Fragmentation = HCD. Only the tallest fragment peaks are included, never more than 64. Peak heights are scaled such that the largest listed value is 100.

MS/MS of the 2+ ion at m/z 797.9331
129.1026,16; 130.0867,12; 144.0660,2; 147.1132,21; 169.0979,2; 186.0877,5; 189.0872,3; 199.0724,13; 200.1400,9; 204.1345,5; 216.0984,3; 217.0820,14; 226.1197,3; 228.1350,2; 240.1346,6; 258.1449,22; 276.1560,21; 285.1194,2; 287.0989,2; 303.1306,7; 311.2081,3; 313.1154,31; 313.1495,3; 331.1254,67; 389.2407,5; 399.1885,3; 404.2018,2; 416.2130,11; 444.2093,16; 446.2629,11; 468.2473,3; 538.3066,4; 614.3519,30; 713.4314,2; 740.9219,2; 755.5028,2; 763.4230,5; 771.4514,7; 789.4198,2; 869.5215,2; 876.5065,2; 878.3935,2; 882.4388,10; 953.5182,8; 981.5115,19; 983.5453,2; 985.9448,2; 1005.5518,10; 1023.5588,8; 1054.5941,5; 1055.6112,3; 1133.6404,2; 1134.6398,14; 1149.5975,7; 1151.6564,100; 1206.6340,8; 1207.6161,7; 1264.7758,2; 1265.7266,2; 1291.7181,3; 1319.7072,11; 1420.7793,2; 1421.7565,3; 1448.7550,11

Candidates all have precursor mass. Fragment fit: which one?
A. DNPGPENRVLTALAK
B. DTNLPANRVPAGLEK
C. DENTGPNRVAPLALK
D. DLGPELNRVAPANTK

B, i.e. DTNLPANRVPAGLEK.

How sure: 99%
Fragment annotation:
y1-H2O: 129.10
y1-NH3: 130.09
y1: 147.11
PA internal: 169.10
AN internal: 186.09
a2: 189.09
b2-H2O: 199.07
NL-CO internal: 200.14
TN internal: 216.10
b2: 217.08
PAG internal: 226.12
NL internal: 228.14
y2-H2O: 258.14
y2: 276.16
a3: 303.13
b3-H2O: 313.12
b3: 331.13
y3: 389.24
a4: 416.21
b4: 444.21
y4: 446.26
PAGLE internal: 468.25
PANRV internal: 538.31
y6: 614.35
prec-NH3^2+: 789.42
y8: 869.52
b8: 882.44
a9: 953.52
b9: 981.51
y10: 1054.59
y11-H2O: 1133.64
b11: 1149.60
y11: 1151.66
b12: 1206.63
a13: 1291.72
b13: 1319.71
b14: 1448.76